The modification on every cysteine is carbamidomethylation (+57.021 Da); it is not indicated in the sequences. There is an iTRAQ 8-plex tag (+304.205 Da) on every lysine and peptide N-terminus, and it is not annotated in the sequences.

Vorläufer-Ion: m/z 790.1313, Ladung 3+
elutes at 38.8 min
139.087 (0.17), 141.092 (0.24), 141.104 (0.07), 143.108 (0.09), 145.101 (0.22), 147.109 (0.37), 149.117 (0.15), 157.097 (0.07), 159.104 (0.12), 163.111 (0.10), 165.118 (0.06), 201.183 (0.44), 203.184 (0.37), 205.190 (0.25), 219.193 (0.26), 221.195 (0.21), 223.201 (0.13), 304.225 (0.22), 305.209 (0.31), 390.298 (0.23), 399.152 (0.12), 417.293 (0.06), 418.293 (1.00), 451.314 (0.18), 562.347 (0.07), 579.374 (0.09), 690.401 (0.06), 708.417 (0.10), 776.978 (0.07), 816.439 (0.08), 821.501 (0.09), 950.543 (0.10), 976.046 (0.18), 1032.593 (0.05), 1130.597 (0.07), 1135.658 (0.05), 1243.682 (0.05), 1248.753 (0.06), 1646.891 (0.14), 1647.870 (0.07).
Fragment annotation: 451.314: y1, 579.374: y2, 708.417: y3, 821.501: y4, 950.543: y5, 776.978: y8^2, 976.046: y12^2, 418.293: b1, 816.439: b5, 562.347: y2-NH3, 690.401: y3-H2O, 390.298: a1, 399.152: internal-PEGD
Peptide candidates: {"LPEGDLGKEIEQK": "confident"}
PTMs: only the fixed ones | Precursor mass error: -2.4 ppm | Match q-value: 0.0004 | Taxon: Capra hircus | Residues the ladder does not order: P2-D5, L6-K8

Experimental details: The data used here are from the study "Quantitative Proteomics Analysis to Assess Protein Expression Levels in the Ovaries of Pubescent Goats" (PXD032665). Sampled organism(s): Capra hircus. Sample conditions: strain: Anhui white goat; material: ovary; itraq mix: prepubertal and pubertal ovaries. The sample was digested using trypsin. The instrument in this experiment was Q Exactive HF.